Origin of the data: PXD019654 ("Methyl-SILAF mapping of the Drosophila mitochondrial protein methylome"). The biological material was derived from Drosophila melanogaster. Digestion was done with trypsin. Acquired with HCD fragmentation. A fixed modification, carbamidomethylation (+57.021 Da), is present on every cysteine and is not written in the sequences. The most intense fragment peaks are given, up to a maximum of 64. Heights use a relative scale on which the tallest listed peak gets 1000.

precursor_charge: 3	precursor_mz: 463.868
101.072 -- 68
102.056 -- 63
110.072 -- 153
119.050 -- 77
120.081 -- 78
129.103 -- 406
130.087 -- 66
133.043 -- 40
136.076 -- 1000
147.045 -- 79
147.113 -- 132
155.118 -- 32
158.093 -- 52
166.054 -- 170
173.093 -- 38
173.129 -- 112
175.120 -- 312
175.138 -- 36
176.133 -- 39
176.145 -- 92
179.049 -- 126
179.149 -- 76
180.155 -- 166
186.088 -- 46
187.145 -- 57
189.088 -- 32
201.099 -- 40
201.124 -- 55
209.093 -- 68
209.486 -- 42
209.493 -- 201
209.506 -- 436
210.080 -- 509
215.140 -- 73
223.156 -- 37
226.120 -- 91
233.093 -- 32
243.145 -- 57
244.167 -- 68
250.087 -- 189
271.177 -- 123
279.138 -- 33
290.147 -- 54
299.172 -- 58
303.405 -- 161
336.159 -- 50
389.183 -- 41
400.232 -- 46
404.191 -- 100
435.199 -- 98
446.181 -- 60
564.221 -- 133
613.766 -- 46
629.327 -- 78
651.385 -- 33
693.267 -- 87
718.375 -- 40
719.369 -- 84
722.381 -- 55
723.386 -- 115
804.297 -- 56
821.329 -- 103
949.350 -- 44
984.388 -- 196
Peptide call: YNKYQECNDR (confidence 0.99)
Modified residues: only the fixed ones
Formula: C57H84N18O21S
Calculated mass: 1388.5779 Da
Bond coverage: 8 of 9
Measured neutral mass: 1388.582 Da
Specificity: one end was not made by the enzyme
Stretches of unproven order: N2-K3
Assigned peaks: 101.072 immonium Q; 102.056 immonium E; 133.043 immonium C(cam); 136.076 immonium Y; 158.093 y1-17; 175.120 y1; 290.147 y2; 389.183 b3-17; 404.191 y3; 564.221 y4; 613.766 y9^2; 693.267 y5; 804.297 y6-17; 821.329 y6; 984.388 y7